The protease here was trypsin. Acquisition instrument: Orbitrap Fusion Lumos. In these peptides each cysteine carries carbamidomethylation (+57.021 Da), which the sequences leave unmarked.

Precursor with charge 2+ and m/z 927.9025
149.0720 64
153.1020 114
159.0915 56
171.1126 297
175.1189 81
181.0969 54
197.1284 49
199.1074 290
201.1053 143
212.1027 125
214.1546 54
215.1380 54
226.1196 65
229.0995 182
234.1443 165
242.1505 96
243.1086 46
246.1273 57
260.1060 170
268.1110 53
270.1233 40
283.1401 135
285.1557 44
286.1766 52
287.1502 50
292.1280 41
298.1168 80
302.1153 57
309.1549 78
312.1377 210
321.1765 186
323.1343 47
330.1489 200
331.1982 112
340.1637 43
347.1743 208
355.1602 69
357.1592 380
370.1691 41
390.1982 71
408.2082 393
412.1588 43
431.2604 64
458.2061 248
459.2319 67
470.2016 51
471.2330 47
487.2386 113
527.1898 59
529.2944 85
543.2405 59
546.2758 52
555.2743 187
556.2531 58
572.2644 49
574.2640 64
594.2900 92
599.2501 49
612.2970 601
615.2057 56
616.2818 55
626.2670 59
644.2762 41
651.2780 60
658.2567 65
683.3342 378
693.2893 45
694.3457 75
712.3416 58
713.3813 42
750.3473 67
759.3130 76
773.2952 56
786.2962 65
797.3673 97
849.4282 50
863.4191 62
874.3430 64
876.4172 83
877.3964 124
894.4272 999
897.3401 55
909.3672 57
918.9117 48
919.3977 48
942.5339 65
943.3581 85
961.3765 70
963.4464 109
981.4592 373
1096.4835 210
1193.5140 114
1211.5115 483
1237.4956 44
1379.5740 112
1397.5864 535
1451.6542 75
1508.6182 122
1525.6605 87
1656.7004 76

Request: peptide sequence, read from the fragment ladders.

A precursor at m/z 927.9025 with charge 2+ means a neutral mass of 1853.790 Da.

y ladder as read from the C-terminus, with water plus a proton (19.018) as the base:
y2 234.1443: +215.1265 = maybe K + S; order not shown
y3 321.1765: +87.0322 = S
y4 408.2082: +87.0317 = S
y5 555.2743: +147.0661 = F
y6 612.2970: +57.0227 = G
y7 683.3342: +71.0372 = A
y8 797.3673: +114.0331 = N
y9 894.4272: +97.0599 = P
y10 981.4592: +87.0320 = S
y11 1096.4835: +115.0243 = D
y12 1211.5115: +115.0280 = D
y13 1397.5864: +186.0749 = W
y14 1525.6605: +128.0741 = Q
y15 1656.7004: +131.0399 = M
Intact peptide (MH+) less the final y ion: 198.10 = maybe P + T; order not shown

Take a proton (1.007) as the start and read the b series from the N-terminus:
b2 199.1074: +198.1001 = maybe P + T; order not shown
b3 330.1489: +131.0415 = M
b4 458.2061: +128.0572 = Q
b5 644.2762: +186.0701 = W
b6 759.3130: +115.0368 = D
b7 874.3430: +115.0300 = D
b8 961.3765: +87.0335 = S

Sequence with mass gaps: {198.1001}MQWDDSPNAGFSS{215.1265}.

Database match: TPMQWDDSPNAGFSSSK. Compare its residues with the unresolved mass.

Gap 198.1001 -> TP (198.100)
Gap 215.1265 -> SK (215.127)
Total: 1853.789 Da calculated, 1853.790 Da from the precursor.

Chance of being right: 0.99
Annotated peaks: y2 (234.1443) | y3 (321.1765) | y4 (408.2082) | y5 (555.2743) | y6 (612.2970) | y7 (683.3342) | y8 (797.3673) | y9 (894.4272) | y10 (981.4592) | y11 (1096.4835) | y12 (1211.5115) | y13 (1397.5864) | y14 (1525.6605) | y15 (1656.7004) | b2 (199.1074) | b3 (330.1489) | b4 (458.2061) | b5 (644.2762) | b6 (759.3130) | b7 (874.3430) | b8 (961.3765) | y4-H2O (390.1982) | y6-H2O (594.2900) | y9-H2O (876.4172) | y9-NH3 (877.3964) | y10-H2O (963.4464) | y12-H2O (1193.5140) | y13-H2O (1379.5740) | y14-NH3 (1508.6182) | b2-H2O (181.0969) | b3-H2O (312.1377) | b5-H2O (626.2670) | b8-H2O (943.3581) | a2 (171.1126) | parent-NH3^2 (919.3977) | int PM-CO (201.1053) | int PN (212.1027) | int PM (229.0995) | int NAG (243.1086) | int MQ (260.1060) | int PNA (283.1401) | int GFS (292.1280) | int WD (302.1153) | int PNAG (340.1637) | int PMQ (357.1592) | int SPNA (370.1691) | int PMQW (543.2405) | int PNAGFS (574.2640) | int PMQWDD (773.2952) | imm. W (159.0915)